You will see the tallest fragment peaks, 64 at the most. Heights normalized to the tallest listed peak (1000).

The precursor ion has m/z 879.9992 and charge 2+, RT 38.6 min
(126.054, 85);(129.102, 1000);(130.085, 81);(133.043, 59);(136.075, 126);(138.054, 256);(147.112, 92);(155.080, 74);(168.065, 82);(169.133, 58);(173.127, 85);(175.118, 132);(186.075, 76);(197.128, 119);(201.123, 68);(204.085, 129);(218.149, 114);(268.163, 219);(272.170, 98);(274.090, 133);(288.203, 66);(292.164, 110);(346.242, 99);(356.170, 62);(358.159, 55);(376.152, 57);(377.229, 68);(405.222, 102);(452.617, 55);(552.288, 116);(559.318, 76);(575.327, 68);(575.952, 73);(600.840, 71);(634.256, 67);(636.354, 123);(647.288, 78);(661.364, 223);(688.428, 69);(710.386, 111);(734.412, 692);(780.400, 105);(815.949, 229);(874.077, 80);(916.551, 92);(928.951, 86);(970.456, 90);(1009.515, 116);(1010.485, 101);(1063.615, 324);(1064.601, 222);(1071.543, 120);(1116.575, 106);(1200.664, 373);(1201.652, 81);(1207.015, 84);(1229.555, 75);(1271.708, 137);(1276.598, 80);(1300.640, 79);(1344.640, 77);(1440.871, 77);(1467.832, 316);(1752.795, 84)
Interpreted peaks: y1-H2O+ (129.102) | y1-NH3+ (130.085) | imm(Y) (136.075) | y1+ (147.112) | y2-NH3+ (201.123) | y2+ (218.149) | internal PVA (268.163) | b2+ (292.164) | y3+ (346.242) | internal AHF (356.170) | internal PVAH (405.222) | internal PVAHF (552.288) | b5+ (559.318) | y10++ (600.840) | y11++ (636.354) | y6+ (688.428) | y13++ (734.412) | y14++ (815.949) | y8+ (916.551) | y9+ (1063.615) | b9+ (1071.543) | y10+ (1200.664) | y11+ (1271.708) | b11+ (1300.640) | y13+ (1467.832)
Potential peptides:
  KYPVAHFIDQTLKAK (confidence 99%)
Mods: none; Molecular formula: C83H131N21O21; Theoretical neutral mass: 1757.9828 Da; Explained intensity: 56%; Backbone bonds with an ion: 11 of 14; Protein match: Plasma protease C1 inhibitor (SERPING1, P05155); Organism: Homo sapiens; Neutral mass: 1757.984 Da

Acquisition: Sample origin: Homo sapiens. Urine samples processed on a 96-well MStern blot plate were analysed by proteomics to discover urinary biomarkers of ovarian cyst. Sample conditions: material: urine; method: MStern blot, Q Exactive, 75 min gradient, DDA. Digest: trypsin. The spectra were recorded with HCD fragmentation.